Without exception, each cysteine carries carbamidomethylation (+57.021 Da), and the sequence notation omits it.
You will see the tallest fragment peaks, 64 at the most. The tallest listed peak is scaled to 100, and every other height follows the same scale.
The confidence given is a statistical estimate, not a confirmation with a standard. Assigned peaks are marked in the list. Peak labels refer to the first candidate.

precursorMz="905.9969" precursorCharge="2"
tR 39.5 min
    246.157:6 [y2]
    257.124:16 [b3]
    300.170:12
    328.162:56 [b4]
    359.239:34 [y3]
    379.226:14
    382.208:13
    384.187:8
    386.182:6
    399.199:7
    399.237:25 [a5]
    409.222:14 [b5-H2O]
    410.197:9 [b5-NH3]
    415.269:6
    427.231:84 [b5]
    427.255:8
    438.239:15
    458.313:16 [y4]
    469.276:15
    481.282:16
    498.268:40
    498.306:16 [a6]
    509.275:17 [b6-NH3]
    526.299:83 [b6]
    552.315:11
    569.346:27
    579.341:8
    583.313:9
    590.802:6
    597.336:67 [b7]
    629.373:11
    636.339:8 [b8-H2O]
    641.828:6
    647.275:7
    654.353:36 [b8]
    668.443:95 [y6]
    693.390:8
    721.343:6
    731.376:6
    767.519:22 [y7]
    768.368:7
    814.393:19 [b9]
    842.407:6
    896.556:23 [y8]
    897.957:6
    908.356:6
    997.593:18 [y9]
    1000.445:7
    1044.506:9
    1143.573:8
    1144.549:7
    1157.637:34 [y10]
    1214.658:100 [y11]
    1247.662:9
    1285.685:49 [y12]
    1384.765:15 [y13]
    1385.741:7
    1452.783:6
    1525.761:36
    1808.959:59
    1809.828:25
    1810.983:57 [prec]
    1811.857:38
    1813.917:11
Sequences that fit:
#1 GAQAVVAGCTEVPLVLAR 99%
Mods: only the fixed ones
Molecular formula: C78H135N23O24S
Precursor error: +1.2 ppm
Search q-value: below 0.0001
Neutral mass: 1809.979 Da
Residues whose order the peaks leave open: G1-Q3, P13-L14, A17-R18

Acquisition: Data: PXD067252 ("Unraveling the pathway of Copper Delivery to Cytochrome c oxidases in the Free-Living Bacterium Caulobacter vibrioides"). Sample from Caulobacter vibrioides NA1000. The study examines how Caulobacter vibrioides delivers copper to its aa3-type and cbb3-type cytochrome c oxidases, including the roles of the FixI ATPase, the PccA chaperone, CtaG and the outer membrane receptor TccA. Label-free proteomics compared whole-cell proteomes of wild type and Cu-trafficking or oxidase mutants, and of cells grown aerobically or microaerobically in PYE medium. Sample conditions: strain: NA1000; material: whole cells. The enzyme used for digestion was trypsin. Acquisition instrument: timsTOF Pro.